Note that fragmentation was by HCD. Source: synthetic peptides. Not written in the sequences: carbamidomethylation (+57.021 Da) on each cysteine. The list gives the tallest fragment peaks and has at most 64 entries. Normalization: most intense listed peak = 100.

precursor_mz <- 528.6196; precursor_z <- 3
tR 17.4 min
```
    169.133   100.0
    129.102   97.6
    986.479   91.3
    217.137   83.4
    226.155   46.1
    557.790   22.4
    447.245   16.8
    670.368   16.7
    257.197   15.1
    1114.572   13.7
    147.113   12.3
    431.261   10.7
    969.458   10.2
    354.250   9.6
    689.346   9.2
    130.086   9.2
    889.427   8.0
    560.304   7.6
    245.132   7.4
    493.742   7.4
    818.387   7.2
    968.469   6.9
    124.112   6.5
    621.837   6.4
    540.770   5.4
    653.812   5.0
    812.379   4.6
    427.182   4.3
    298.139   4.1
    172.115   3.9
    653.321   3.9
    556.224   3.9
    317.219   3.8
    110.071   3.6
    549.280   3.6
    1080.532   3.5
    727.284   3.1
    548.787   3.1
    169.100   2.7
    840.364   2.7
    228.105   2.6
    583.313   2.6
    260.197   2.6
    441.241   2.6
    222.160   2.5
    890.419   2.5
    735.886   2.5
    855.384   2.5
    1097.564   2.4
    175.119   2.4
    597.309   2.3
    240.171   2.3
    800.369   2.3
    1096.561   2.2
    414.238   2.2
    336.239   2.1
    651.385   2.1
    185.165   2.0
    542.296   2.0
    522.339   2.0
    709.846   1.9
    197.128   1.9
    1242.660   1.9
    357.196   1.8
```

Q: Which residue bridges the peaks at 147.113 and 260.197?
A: The gap equals 113.084 and corresponds to leucine or isoleucine (L/I), which has a residue mass of 113.084.

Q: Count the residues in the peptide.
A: It has 14 residues.

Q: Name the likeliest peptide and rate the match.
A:
#1 IMPKKPAEEENGLK	almost certain

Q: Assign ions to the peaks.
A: {"y1-H2O": 129.102, "y1-NH3": 130.086, "y1": 147.113, "a2": 217.137, "internal-PK": 226.155, "b2": 245.132, "internal-KK": 257.197, "y2": 260.197, "internal-PAE": 298.139, "y3": 317.219, "internal-PKK": 354.250, "internal-MPK": 357.196, "y4-NH3": 414.238, "internal-PAEE": 427.182, "y4": 431.261, "y12^3": 447.245, "y9^2": 493.742, "internal-PKKPA": 522.339, "y5-H2O": 542.296, "y10-H2O^2": 548.787, "y10-NH3^2": 549.280, "internal-PAEEE": 556.224, "y10^2": 557.790, "y5": 560.304, "y11^2": 621.837, "internal-PKKPAE": 651.385, "y12^2": 670.368, "y6": 689.346, "y13^2": 735.886, "y7": 818.387, "y8": 889.427, "y9-H2O": 968.469, "y9-NH3": 969.458, "y9": 986.479, "y10-H2O": 1096.561, "y10-H2O M+1": 1097.564, "y10": 1114.572, "y11": 1242.660}